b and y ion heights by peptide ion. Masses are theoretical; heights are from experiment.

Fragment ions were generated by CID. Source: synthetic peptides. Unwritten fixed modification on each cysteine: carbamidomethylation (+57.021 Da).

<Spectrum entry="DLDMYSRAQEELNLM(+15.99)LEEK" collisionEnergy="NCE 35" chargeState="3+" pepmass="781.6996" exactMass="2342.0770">
<mz>229.118 276.155 333.162 344.145 389.704 405.198 441.195 446.726 475.186 476.713 503.268 518.282 540.743 605.264 632.310 638.249 665.317 669.785 696.340 725.281 726.327 731.858 778.401 783.349 809.909 839.891 853.425 881.382 892.444 913.408 934.957 952.419 969.950 1005.529 1057.990 1080.478 1098.993 1134.571 1209.521 1263.614 1338.563 1391.672 1451.647 1565.690 1678.774 1825.810 1938.894</mz>
<y>0.03 0.09 0.01 0.35 0.04 0.09 0.03 0.04 0.08 0.04 0.09 0.29 0.12 0.13 0.12 0.15 0.42 0.41 0.12 0.18 0.55 0.08 0.01 0.01 0.11 0.46 0.42 0.19 0.71 0.37 0.54 0.11 0.28 0.21 1.00 0.15 0.13 0.12 0.09 0.08 0.12 0.01 0.04 0.02 0.03 0.01 0.01</y>
<annotation>"b2" "y2" "y5²⁺" "b3" "y6²⁺" "y3" "b7²⁺" "y7²⁺" "b4" "b8²⁺" "y8²⁺" "y4" "b9²⁺" "b10²⁺" "y10²⁺" "b5" "y5" "b11²⁺" "y11²⁺" "b6" "b12²⁺" "y12²⁺" "y6" "b13²⁺" "y13²⁺" "b14²⁺" "y14²⁺" "b7" "y7" "b15²⁺" "y15²⁺" "b8" "b16²⁺" "y8" "y17²⁺" "b9" "b18²⁺" "y9" "b10" "y10" "b11" "y11" "b12" "b13" "b14" "b15" "b16"</annotation>
</Spectrum>

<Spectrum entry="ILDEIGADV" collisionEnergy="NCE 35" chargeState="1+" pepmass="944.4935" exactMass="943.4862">
<mz>304.150 342.202 361.172 471.245 474.256 584.329 603.298 641.350 712.388 718.325 827.415 831.409</mz>
<y>0.01 0.05 0.01 0.30 0.15 0.37 0.04 0.10 0.53 0.08 1.00 0.02</y>
<annotation>"y3" "b3" "y4" "b4" "y5" "b5" "y6" "b6" "b7" "y7" "b8" "y8"</annotation>
</Spectrum>

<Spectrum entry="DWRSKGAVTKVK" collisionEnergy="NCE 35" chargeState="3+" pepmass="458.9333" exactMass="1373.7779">
<mz>147.113 229.611 238.166 246.181 273.127 287.700 302.114 323.218 337.174 351.729 374.276 401.204 450.738 458.215 459.293 475.324 537.343 545.247 565.309 574.392 614.844 630.383 645.429 673.342 702.451 730.363 801.400 830.546 900.469 917.578 1001.516 1073.679</mz>
<y>0.27 0.09 0.02 0.11 0.03 0.11 0.13 0.06 0.24 0.34 0.18 0.64 0.63 0.02 0.01 0.52 0.45 0.41 0.86 0.61 1.00 0.08 0.15 0.52 0.36 0.08 0.06 0.01 0.06 0.01 0.03 0.01</y>
<annotation>"y1" "b3²⁺" "y4²⁺" "y2" "b4²⁺" "y5²⁺" "b2" "y6²⁺" "b5²⁺" "y7²⁺" "y3" "b7²⁺" "b8²⁺" "b3" "y9²⁺" "y4" "y10²⁺" "b4" "b10²⁺" "y5" "b11²⁺" "y11²⁺" "y6" "b5" "y7" "b6" "b7" "y8" "b8" "y9" "b9" "y10"</annotation>
</Spectrum>

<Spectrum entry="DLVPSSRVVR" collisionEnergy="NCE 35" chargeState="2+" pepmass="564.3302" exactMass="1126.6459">
<mz>175.119 229.118 274.187 308.698 328.187 352.214 373.256 378.206 400.741 425.239 427.740 450.275 477.274 506.817 512.271 529.357 599.304 616.389 703.421 755.405 800.474 854.473 899.542 953.541</mz>
<y>0.03 0.08 0.01 0.01 0.01 0.01 0.01 0.01 0.27 0.01 0.01 0.05 0.01 1.00 0.01 0.01 0.01 0.01 0.01 0.01 0.13 0.01 0.01 0.10</y>
<annotation>"y1" "b2" "y2" "y5²⁺" "b3" "y6²⁺" "y3" "b7²⁺" "y7²⁺" "b4" "b8²⁺" "y8²⁺" "b9²⁺" "y9²⁺" "b5" "y4" "b6" "y5" "y6" "b7" "y7" "b8" "y8" "b9"</annotation>
</Spectrum>

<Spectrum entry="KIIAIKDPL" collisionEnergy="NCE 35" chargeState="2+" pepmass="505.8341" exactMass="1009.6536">
<mz>229.155 242.186 270.199 293.184 334.247 344.182 355.270 385.245 391.760 426.307 440.287 441.787 472.277 539.392 585.361 656.398 667.487 769.482 782.513 879.566 882.566</mz>
<y>0.71 0.16 0.01 0.01 0.01 0.20 0.14 0.01 0.03 0.21 0.22 0.02 0.38 0.34 0.23 0.40 0.18 1.00 0.69 0.03 0.45</y>
<annotation>"y2" "b2" "b5²⁺" "y5²⁺" "b6²⁺" "y3" "b3" "y7²⁺" "b7²⁺" "b4" "b8²⁺" "y8²⁺" "y4" "b5" "y5" "y6" "b6" "y7" "b7" "b8" "y8"</annotation>
</Spectrum>

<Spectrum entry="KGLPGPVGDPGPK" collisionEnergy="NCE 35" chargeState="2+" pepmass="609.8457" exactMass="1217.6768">
<mz>186.124 244.166 299.208 301.187 325.205 335.182 353.716 383.708 396.261 398.240 411.229 412.219 453.282 460.745 488.267 513.267 517.287 536.793 545.798 550.335 570.288 649.403 669.357 706.425 766.409 821.452 918.504 920.484 975.526 1033.568 1072.579 1090.589</mz>
<y>0.01 0.04 0.01 0.03 0.01 0.01 0.01 0.01 0.01 0.95 0.01 0.01 0.01 0.02 0.01 0.01 0.01 0.01 0.01 0.01 0.01 0.01 0.01 0.01 0.01 1.00 0.01 0.07 0.01 0.01 0.01 0.01</y>
<annotation>"b2" "y2" "b3" "y3" "b7²⁺" "y7²⁺" "b8²⁺" "y8²⁺" "b4" "y4" "b9²⁺" "y9²⁺" "b5" "y10²⁺" "b11²⁺" "y5" "y11²⁺" "b12²⁺" "y12²⁺" "b6" "y6" "b7" "y7" "b8" "y8" "b9" "b10" "y10" "b11" "y11" "b12" "y12"</annotation>
</Spectrum>

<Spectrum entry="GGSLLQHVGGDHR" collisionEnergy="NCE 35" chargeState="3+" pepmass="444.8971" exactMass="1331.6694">
<mz>175.119 202.082 214.106 242.617 271.128 312.178 315.166 320.662 347.188 389.191 396.722 425.233 427.205 428.250 453.220 453.743 484.226 509.762 541.248 556.309 566.305 579.786 609.821 638.331 640.316 693.368 777.375 792.436 849.458 906.479 1021.506</mz>
<y>0.04 0.03 0.02 0.08 0.09 0.22 0.07 0.05 0.02 0.21 0.07 0.08 0.32 0.19 0.13 0.08 0.08 1.00 0.18 0.03 0.52 0.02 0.09 0.03 0.03 0.02 0.01 0.03 0.01 0.01 0.01</y>
<annotation>"y1" "b3" "y3²⁺" "y4²⁺" "y5²⁺" "y2" "b4" "y6²⁺" "b7²⁺" "y7²⁺" "b8²⁺" "b9²⁺" "y3" "b5" "y8²⁺" "b10²⁺" "y4" "y9²⁺" "y5" "b6" "y10²⁺" "b12²⁺" "y11²⁺" "y12²⁺" "y6" "b7" "y7" "b8" "b9" "b10" "b11"</annotation>
</Spectrum>

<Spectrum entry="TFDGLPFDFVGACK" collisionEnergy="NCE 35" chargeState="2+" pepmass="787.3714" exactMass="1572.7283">
<mz>249.123 307.143 364.150 378.181 421.172 435.202 472.221 520.747 534.256 534.270 577.289 631.309 663.313 681.339 736.848 778.377 796.366 893.404 943.434 1040.472 1040.487 1139.541 1153.571 1196.562 1210.593 1267.599 1325.620 1427.630 1472.688</mz>
<y>0.01 0.01 0.02 0.01 0.01 0.09 0.02 0.04 0.11 0.11 0.01 0.04 0.11 0.06 0.13 1.00 0.04 0.04 0.03 0.75 0.75 0.05 0.03 0.01 0.04 0.02 0.07 0.05 0.01</y>
<annotation>"b2" "y2" "b3" "y3" "b4" "y4" "y8²⁺" "y9²⁺" "b5" "y5" "y10²⁺" "b6" "y12²⁺" "y6" "y13²⁺" "b7" "y7" "b8" "y8" "b9" "y9" "b10" "y10" "b11" "y11" "b12" "y12" "b13" "y13"</annotation>
</Spectrum>